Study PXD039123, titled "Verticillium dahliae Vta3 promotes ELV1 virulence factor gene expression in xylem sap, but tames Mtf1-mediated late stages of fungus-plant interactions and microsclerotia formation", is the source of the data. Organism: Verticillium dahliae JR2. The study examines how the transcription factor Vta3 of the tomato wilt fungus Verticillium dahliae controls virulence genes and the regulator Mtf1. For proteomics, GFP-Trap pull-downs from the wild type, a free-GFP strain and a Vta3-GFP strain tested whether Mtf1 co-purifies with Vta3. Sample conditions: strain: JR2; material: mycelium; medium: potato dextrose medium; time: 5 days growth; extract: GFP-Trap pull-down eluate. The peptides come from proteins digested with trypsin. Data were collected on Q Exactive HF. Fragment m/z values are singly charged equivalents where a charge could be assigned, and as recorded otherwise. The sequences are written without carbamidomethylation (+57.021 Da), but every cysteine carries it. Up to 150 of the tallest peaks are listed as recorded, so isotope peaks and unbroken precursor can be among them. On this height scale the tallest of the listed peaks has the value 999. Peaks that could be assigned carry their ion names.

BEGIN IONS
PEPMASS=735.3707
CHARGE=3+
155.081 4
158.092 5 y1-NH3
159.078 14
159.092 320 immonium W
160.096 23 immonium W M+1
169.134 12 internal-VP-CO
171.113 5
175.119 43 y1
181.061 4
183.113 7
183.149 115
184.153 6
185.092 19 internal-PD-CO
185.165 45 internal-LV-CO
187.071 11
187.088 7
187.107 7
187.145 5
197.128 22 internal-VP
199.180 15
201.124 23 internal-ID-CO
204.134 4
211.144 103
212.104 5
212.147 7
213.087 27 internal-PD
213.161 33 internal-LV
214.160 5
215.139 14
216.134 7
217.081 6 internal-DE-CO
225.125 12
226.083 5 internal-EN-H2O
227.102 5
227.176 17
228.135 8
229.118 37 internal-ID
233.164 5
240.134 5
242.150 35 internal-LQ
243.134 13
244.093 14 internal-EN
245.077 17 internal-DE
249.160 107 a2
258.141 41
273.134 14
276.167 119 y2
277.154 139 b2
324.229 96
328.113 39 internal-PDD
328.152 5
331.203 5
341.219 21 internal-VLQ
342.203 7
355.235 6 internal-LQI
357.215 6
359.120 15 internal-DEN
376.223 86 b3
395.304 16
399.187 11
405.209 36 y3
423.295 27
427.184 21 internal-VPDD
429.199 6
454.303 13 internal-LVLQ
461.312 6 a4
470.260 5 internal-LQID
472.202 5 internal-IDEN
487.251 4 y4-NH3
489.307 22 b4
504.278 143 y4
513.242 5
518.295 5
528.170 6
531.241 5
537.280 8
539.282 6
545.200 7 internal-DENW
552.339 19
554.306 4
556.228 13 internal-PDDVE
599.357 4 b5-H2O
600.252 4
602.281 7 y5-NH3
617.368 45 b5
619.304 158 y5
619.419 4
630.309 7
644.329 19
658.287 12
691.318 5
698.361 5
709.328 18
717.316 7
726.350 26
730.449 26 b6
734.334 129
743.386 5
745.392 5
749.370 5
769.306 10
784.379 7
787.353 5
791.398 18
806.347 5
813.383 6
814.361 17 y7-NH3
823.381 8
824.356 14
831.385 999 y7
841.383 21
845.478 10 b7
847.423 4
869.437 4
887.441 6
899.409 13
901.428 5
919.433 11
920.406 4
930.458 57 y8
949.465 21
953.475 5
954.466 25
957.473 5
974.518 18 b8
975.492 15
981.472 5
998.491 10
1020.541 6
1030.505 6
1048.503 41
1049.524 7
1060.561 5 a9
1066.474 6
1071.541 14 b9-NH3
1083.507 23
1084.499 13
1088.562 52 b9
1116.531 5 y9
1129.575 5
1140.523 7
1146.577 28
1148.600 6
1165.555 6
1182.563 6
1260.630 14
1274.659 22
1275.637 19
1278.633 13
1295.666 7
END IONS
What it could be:
  YLVLQIDENWVPDDVETR	0.99
Modified residues: none
Molecular formula: C99H150N24O33
Mass error: +4.8 ppm
Matched intensity: 67%
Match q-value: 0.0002
Species: Verticillium dahliae